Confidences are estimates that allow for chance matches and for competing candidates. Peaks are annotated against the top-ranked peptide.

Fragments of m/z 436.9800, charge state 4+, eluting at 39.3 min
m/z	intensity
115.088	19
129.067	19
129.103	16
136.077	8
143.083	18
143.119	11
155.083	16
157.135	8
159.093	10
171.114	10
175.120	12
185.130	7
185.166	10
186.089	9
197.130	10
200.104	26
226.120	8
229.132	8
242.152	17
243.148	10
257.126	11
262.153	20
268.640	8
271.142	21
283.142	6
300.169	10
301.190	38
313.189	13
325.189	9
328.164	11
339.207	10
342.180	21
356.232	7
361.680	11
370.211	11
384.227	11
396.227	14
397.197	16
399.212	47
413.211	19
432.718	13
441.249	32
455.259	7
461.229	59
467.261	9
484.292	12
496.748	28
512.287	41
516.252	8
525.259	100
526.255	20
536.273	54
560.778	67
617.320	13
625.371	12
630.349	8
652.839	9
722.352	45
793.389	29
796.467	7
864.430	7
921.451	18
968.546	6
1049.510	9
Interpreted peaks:
  175.120 y1
  262.153 y2
  399.212 y3
  536.273 y4
  268.640 y4++
  722.352 y5
  361.680 y5++
  793.389 y6
  397.197 y6++
  864.430 y7
  432.718 y7++
  921.451 y8
  461.229 y8++
  496.748 y9++
  1049.510 y10
  525.259 y10++
  560.778 y11++
  617.320 y12++
  652.839 y13++
  143.083 b2
  242.152 b3
  313.189 b4
  370.211 b5
  441.249 b6
  512.287 b7
  625.371 b8
  516.252 y10-H2O++
  115.088 a2
  484.292 a7
  129.067 int AG
  143.119 int AV-CO
  157.135 int AL-CO
  171.114 int AV
  185.130 int AL
  186.089 int GAG
  200.104 int AGA
  257.126 int AGAG
  271.142 int AGAA
  159.093 imm W
Hits:
1. AAVAGAALAGAGAAWHHSR (0.99)
Modifications: none
Elemental formula: C76H117N27O21
Explained intensity: 75%
Species: Homo sapiens
Residues whose order the peaks leave open: none

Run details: Taxonomy: Homo sapiens. How were the ions fragmented? By HCD.